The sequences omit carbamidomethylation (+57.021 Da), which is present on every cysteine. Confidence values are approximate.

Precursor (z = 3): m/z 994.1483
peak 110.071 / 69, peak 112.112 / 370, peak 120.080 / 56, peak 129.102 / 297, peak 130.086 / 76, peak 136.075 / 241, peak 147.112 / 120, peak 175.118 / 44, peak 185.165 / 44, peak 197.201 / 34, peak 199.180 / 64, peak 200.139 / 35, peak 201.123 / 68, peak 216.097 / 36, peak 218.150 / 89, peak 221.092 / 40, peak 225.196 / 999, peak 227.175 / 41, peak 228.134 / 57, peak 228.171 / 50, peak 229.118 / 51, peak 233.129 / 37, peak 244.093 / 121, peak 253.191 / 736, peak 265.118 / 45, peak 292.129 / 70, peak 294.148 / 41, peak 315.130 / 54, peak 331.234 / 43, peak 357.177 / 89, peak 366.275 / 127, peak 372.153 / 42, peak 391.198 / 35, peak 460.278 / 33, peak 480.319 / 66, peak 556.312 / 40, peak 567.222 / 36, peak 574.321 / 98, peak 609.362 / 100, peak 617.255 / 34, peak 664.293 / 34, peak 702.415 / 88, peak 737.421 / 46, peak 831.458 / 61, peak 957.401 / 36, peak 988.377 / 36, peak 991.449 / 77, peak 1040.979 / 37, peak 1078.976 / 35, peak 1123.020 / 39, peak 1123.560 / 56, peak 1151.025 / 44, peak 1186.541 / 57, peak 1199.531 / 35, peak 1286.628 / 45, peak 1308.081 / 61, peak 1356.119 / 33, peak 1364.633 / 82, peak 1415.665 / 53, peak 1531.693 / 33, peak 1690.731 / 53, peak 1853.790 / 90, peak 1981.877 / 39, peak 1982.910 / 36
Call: (+26.02)-LLLNEAGYVKYCDEYEYEKNEIAK (confidence 0.85) / another sequence or form (confidence 0.15)
Error: +0.6 ppm | Share of listed intensity explained: 88% | Bond coverage: 20 of 23 | Precursor neutral mass: 2979.423 Da | Order not shown by the fragments: L1-L2, C12-D13, E16-Y17
Ions assigned:
147.11  y1
218.15  y2
331.23  y3
460.28  y4
574.32  y5
702.42  y6
831.46  y7
1123.56  y9
1286.63  y10
1415.67  y11
1690.73  y13
1853.79  y14
1981.88  y15
991.45  y15^2+
1040.98  y16^2+
1151.03  y18^2+
1186.54  y19^2+
1308.08  y21^2+
1364.63  y22^2+
253.19  b2
366.28  b3
480.32  b4
609.36  b5
737.42  b7
129.10  y1-18
130.09  y1-17
200.14  y2-18
201.12  y2-17
556.31  y5-18
1356.12  y22-17^2+
112.11  a1
225.20  a2
199.18  internal LL-28
216.10  internal NE-28
221.09  internal GY
227.18  internal LL
228.13  internal LN
228.17  internal VK
244.09  internal NE
292.13  internal AGY
315.13  internal NEA
357.18  internal LNE
372.15  internal NEAG
391.20  internal AGYV
567.22  internal KYCD
136.08  imm Y

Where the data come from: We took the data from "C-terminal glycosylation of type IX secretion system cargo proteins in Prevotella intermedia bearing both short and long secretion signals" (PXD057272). Sample origin: Prevotella intermedia ATCC 25611 = DSM 20706. Conditions of this sample: strain: ATCC 25611; medium: brain-heart infusion and tryptic soy broth with hemin, vitamin K and cysteine; time: 24 h growth. Digestion enzyme: trypsin. Which instrument? Orbitrap Fusion Lumos.